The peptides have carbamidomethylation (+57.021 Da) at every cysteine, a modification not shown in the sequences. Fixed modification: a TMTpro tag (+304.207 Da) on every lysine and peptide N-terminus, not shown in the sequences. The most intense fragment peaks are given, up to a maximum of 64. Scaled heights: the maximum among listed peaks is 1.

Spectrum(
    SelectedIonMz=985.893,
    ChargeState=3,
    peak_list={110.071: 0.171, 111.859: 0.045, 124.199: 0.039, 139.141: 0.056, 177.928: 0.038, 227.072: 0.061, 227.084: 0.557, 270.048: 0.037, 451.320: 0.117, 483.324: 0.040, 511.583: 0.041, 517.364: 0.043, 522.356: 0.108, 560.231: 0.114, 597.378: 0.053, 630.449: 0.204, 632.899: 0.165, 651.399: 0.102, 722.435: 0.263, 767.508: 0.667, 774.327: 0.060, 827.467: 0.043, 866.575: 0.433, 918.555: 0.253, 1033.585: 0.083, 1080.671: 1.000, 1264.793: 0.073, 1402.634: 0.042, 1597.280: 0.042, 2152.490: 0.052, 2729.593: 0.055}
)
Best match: VLLHVVDLAPFDEGIDPVAEAK
Conf.: confident, 99%
Modifications: only the fixed ones
Explained intensity: 75%
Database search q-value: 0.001
Measured neutral mass: 2954.657 Da
Order taken from the database: V1-L2, P10-I15, P17-V18
Fragment ions:
mz,ion
1080.671,b7
767.508,b4
866.575,b5
722.435,y4
918.555,y6
630.449,b3
110.071,H immonium
632.899,b9++
451.320,y1
522.356,y2
651.399,y3
1033.585,y7
1264.793,b9
597.378,b8++
517.364,b2
483.324,b6++

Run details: Protease used: trypsin. The instrument was Orbitrap Exploris 480. Note that fragments of known charge are reported as if singly charged.